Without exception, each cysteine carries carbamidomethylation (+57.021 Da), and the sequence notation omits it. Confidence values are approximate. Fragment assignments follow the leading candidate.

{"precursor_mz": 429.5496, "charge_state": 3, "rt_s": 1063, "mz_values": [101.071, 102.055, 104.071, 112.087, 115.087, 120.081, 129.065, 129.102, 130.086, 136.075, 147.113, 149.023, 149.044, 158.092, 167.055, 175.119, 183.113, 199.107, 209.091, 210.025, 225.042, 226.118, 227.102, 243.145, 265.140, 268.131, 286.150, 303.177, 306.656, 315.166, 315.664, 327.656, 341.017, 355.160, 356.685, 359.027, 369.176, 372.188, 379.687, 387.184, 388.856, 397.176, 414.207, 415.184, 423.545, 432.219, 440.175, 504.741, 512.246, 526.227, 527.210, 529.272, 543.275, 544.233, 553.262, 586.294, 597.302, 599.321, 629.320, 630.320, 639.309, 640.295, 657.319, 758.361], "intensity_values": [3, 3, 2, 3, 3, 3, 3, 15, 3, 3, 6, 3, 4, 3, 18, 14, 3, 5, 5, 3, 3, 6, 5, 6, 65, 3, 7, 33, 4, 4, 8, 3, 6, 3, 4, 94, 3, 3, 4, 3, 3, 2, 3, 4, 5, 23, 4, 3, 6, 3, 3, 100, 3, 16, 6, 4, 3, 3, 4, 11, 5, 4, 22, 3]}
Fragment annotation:
175.119 y1 +R
303.177 y2 +Q
432.219 y3 +E
529.272 y4 +P
265.140 y4++
630.320 y5 +T
315.664 y5++
243.145 b2 +NK
372.188 b3 +E
544.233 b5 +DG
657.319 b6 +L
758.361 b7 +T
379.687 b7++
158.092 y1-NH3
286.150 y2-NH3
414.207 y3-H2O
512.246 y4-NH3
306.656 y5-H2O++
226.118 b2-NH3
355.160 b3-NH3
526.227 b5-H2O
527.210 b5-NH3
639.309 b6-H2O
640.295 b6-NH3
629.320 a6
423.545 p-H2O+++
199.107 internal-TP
209.091 internal-PE-H2O
227.102 internal-PE
387.184 internal-DGLT
415.184 internal-EDGL
101.071 imm(Q)
102.055 imm(E)
112.087 imm(R-NH3)
Possible sequences:
1. NKEDGLTPEQR (very high)
PTMs: none
Formula: C52H87N17O21
Monoisotopic mass: 1285.6262 Da
Precursor mass error: +0.6 ppm
Cleavages seen: 8 of 10
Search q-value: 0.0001
Protein match: Small EDRK-rich factor-like N-terminal domain-containing protein (AXG93_40s1170, A0A176WBN7)
Protein positions: 197-207
Protein's organism: Marchantia polymorpha
Order not fixed by the main ion series: N1-K2, D4-G5

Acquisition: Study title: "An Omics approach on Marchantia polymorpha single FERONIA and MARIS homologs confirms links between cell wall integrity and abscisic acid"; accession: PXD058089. Organism(s): Marchantia polymorpha. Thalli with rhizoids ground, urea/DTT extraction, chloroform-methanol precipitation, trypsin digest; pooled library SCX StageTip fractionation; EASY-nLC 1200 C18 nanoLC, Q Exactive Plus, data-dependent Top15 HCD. Sample details: run type: fraction series; material: thallus with rhizoids; pooled conditions: Tak-1, Tak-2, Mpfer-1, Mpmri-1; extract: strong cation exchange fractionation; fraction: SCX fraction 6. The digestion used trypsin. The mass spectrometer used was Q Exactive Plus, with HCD as the fragmentation method.